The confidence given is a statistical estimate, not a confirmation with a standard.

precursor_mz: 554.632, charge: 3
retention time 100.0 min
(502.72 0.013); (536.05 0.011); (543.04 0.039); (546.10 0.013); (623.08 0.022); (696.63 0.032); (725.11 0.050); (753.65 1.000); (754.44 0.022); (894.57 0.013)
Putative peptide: GVGGFNTILKEIEER 90%
Modified residues: none
Molecular formula: C73H120N20O24
Calculated mass: 1660.8784 Da
Bonds covered: 4 of 14
Source protein: Enoyl-[acyl-carrier-protein] reductase [NADPH] (NWMN_0881, A0A0H3K7V7)
Location: 200-214
Protein's organism: Staphylococcus aureus
Neutral mass: 1660.874 Da
What each peak is:
- 623.08: y_10^2+
- 696.63: y_11^2+
- 725.11: y_12^2+
- 753.65: y_13^2+

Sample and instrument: The sample was sourced from Staphylococcus aureus subsp. aureus str. Newman. Sample details: strain: Newman; material: cells; medium: chemically defined medium without methionine; treatment: methionine addition after methionine deprivation; dose: 10 mM methionine; time: 60 min after methionine addition; method: Orbitrap Elite, label-free. Proteins were cut into peptides with trypsin. Fragmentation by CID. Low-resolution MS/MS; allow 0.5 m/z on fragment masses.